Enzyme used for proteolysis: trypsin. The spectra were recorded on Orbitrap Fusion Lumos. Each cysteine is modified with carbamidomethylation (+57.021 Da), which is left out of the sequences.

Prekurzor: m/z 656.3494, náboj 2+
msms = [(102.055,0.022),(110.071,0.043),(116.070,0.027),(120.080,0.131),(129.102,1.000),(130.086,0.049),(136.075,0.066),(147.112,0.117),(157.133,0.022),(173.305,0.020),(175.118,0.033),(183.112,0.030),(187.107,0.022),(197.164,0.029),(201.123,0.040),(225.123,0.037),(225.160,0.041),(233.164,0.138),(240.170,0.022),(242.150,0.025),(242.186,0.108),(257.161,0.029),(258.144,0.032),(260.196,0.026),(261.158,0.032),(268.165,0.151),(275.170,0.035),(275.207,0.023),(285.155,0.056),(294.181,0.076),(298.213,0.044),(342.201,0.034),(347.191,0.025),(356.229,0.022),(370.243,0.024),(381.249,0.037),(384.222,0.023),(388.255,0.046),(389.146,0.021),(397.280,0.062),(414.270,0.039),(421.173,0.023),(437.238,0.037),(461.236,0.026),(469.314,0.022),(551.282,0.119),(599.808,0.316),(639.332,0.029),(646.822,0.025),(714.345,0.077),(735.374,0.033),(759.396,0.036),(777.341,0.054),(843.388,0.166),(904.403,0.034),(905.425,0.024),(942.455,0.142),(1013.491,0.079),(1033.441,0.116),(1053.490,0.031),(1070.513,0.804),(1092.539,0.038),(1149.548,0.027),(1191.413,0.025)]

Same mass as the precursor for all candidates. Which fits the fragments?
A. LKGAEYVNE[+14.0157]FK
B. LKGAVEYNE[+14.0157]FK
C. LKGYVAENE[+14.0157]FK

B, that is, LKGAVEYNE[+14.0157]FK.

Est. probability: 90%
Fragment assignments:
ion	m/z
y1+	147.112
y2+	294.181
y3+	437.238
y4+	551.282
y5+	714.345
y6+	843.388
y7+	942.455
y8+	1013.491
y9+	1070.513
y10++	599.808
b2+	242.186
b4+	370.243
b5+	469.314
y1-H2O+	129.102
y1-NH3+	130.086
y9-NH3+	1053.490
b2-NH3+	225.160
internal-KGA	257.161
internal-KGAV	356.229
internal-YNE[+14.0157]	421.173
imm. E	102.055
imm. F	120.080
imm. Y	136.075